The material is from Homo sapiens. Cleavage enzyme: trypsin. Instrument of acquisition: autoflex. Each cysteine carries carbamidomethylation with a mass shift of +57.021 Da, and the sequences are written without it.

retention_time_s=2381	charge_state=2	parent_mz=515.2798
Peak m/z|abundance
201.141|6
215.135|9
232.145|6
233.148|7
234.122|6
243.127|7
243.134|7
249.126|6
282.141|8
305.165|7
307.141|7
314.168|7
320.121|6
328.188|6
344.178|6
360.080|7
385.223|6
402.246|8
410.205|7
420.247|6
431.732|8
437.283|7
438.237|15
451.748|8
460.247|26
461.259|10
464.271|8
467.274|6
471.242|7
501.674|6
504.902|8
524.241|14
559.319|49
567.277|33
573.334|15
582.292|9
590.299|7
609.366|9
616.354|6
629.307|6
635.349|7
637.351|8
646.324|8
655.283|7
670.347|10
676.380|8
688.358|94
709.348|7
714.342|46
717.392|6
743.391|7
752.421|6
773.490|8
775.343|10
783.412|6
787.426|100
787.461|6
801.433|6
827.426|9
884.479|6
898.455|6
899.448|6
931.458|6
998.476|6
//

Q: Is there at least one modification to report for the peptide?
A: The answer is no.

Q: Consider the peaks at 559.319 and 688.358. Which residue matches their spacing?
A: Between the peaks lies a gap of 129.039, matching glutamate (E), for which the residue mass is 129.043.

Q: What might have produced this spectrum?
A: EIVEVLDGR
Estimated confidence: firm, 99%
Alternatives: none found

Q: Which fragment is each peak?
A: 787.426 -> y7, 688.358 -> y6, 559.319 -> y5, 460.247 -> y4, 670.347 -> y6-H2O, 215.135 -> a2, 243.134 -> b2, 471.242 -> b4, 232.145 -> y2

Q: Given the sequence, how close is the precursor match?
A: theoretical_mz=515.2824; error=-5.0 ppm.